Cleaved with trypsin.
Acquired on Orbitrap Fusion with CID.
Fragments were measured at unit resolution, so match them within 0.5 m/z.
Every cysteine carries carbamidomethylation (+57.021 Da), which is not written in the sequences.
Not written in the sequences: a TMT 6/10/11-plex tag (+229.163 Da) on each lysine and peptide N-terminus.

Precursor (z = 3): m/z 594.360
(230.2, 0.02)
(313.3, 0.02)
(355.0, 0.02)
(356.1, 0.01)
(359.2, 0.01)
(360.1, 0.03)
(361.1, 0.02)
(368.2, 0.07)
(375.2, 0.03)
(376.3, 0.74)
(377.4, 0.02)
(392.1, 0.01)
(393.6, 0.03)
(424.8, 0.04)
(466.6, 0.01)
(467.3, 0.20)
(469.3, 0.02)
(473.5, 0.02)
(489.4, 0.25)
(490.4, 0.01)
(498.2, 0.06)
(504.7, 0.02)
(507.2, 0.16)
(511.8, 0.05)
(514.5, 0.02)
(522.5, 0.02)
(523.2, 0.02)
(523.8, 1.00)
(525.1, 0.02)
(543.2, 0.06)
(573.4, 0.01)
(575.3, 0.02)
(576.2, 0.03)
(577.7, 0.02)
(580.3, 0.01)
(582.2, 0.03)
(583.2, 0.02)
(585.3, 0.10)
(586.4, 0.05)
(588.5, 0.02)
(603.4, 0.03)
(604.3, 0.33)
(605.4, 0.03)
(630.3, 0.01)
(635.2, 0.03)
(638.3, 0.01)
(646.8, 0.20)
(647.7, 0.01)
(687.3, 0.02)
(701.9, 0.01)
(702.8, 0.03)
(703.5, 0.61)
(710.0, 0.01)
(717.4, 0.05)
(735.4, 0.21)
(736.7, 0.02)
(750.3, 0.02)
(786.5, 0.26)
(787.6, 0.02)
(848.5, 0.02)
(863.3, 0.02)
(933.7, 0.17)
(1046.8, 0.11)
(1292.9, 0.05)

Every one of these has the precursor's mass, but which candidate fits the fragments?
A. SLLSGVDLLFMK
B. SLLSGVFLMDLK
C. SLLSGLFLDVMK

The peptide is SLLSGVFLMDLK (B). The b and y ion matches total 8 for A, 16 for B and 7 for C.

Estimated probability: 99%
Identified fragments:
mz,ion
368.2,y4^2
376.3,y1
377.4,y1+i
424.8,y5^2
467.3,b7^2
489.4,y2
490.4,y2+i
498.2,y6^2
523.8,b8^2
543.2,b3
604.3,y3
605.4,y3+i
646.8,b10^2
687.3,b5
703.5,b11^2
717.4,y4-18
735.4,y4
786.5,b6
787.6,b6+i
848.5,y5
933.7,b7
1046.8,b8
1292.9,b10